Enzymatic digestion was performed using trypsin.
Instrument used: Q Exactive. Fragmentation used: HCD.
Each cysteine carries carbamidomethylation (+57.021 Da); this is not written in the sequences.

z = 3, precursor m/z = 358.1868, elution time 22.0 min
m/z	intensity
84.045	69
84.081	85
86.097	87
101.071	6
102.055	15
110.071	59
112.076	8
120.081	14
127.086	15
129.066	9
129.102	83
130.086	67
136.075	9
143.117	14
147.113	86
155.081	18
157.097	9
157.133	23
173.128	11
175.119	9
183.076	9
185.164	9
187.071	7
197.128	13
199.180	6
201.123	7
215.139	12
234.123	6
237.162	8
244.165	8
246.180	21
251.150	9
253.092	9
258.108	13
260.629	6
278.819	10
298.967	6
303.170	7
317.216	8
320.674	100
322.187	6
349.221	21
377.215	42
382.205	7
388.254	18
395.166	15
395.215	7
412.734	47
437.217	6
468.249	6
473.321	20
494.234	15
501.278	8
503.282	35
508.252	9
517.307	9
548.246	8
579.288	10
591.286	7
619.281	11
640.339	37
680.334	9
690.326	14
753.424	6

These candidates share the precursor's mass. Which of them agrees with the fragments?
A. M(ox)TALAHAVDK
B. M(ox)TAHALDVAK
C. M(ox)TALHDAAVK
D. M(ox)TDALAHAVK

Best fit: C

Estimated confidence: 99%
Fragment matches: 147.113 is y(1)+, 246.180 is y(2)+, 317.216 is y(3)+, 388.254 is y(4)+, 503.282 is y(5)+, 640.339 is y(6)+, 320.674 is y(6)++, 753.424 is y(7)+, 377.215 is y(7)++, 412.734 is y(8)++, 129.102 is y(1)-H2O+, 130.086 is y(1)-NH3+, 187.071 is int DA, 251.150 is int LH, 253.092 is int HD, 258.108 is int DAA, 322.187 is int ALH, 395.166 is int HDAA, 84.081 is immonium K-NH3, 86.097 is immonium L/I, 110.071 is immonium H